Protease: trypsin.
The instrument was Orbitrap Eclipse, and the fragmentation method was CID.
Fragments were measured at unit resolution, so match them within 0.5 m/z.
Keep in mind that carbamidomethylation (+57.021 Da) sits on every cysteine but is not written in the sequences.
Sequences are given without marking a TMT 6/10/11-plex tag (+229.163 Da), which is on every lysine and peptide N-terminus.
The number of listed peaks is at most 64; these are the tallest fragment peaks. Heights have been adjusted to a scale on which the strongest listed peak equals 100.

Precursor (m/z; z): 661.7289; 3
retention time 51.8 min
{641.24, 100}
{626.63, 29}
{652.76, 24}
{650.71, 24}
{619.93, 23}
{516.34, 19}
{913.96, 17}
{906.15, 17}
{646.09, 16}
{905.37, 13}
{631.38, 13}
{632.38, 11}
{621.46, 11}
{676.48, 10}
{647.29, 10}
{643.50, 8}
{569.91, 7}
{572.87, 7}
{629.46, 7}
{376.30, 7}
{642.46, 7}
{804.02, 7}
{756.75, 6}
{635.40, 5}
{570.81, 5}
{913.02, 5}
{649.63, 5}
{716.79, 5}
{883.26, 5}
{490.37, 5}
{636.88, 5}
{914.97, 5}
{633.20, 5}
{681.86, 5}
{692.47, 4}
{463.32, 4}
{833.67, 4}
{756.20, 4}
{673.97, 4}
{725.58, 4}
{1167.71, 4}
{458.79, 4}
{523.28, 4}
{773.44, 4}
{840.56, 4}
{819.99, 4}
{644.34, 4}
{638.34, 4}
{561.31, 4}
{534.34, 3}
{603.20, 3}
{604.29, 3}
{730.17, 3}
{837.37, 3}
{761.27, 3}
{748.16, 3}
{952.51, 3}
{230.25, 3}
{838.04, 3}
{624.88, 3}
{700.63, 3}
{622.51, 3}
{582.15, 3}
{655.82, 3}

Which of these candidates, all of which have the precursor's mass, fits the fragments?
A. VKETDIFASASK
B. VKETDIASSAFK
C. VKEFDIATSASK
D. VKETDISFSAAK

Option A, VKETDIFASASK. Count the b and y ions that match: 15 for A, 10 for B, 11 for C and 8 for D.

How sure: 0.99
Annotated peaks:
641.24  y10-NH3^2
516.34  b5^2 or y3-H2O
621.46  y4
572.87  b6^2
376.30  y1
681.86  b8^2
692.47  y5
463.32  y2
725.58  b9^2
952.51  y7
622.51  y4 13C